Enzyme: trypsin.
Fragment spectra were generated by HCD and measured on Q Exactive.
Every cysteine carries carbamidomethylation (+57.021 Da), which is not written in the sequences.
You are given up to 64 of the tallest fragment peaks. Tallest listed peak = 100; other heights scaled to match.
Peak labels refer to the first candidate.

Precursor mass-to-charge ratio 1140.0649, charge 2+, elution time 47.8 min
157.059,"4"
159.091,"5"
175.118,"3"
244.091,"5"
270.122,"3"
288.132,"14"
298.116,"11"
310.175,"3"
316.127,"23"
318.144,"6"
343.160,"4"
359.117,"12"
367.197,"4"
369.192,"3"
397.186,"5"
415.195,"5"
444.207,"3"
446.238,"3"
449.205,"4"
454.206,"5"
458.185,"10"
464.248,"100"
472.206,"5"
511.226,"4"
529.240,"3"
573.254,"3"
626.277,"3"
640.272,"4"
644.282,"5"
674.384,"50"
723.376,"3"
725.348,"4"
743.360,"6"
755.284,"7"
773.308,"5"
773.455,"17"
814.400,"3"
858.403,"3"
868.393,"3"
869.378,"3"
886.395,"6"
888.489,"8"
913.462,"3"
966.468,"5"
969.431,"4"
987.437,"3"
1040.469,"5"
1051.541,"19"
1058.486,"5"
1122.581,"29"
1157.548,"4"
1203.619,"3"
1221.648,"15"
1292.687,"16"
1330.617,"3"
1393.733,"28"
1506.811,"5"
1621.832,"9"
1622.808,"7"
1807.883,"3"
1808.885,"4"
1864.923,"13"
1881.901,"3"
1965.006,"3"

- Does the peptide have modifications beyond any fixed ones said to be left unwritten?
  None.

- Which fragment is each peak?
  310.175 y2 +YK, 367.197 y3 +G, 464.248 y4 +P, 674.384 y6 +PI, 773.455 y7 +V, 888.489 y8 +D, 1051.541 y9 +Y, 1122.581 y10 +A, 1221.648 y11 +V, 1292.687 y12 +A, 1393.733 y13 +T, 1506.811 y14 +I, 1621.832 y15 +D, 1807.883 y17 +GE, 1864.923 y18 +G, 316.127 b2 +EW, 415.195 b3 +V, 529.240 b5 +GG, 773.308 b7 +ED, 886.395 b8 +I, 987.437 b9 +T, 1058.486 b10 +A, 1157.548 b11 +V, 446.238 y4-H2O, 298.116 b2-H2O, 397.186 b3-H2O, 454.206 b4-H2O, 511.226 b5-H2O, 640.272 b6-H2O, 868.393 b8-H2O, 969.431 b9-H2O, 1040.469 b10-H2O, 288.132 a2, 858.403 a8, 244.091 int GGE, 318.144 int PGY, 343.160 int VGGE, 359.117 int GGED, 449.205 int VAYD, 159.091 imm(W), 1808.885 y17 isotope

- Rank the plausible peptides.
  1. EWVGGEDITAVAYDVPIPGYK (high)

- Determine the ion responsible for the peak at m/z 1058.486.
  m/z 1058.486 is b10: the first 10 residues (EWVGGEDITA), charge 1+.

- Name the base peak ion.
  The ion observed at m/z 464.248 is y4. It represents the last 4 residues (PGYK), charge 1+.

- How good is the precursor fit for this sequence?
  The theoretical m/z is 1140.0652, which gives an error of -0.2 ppm.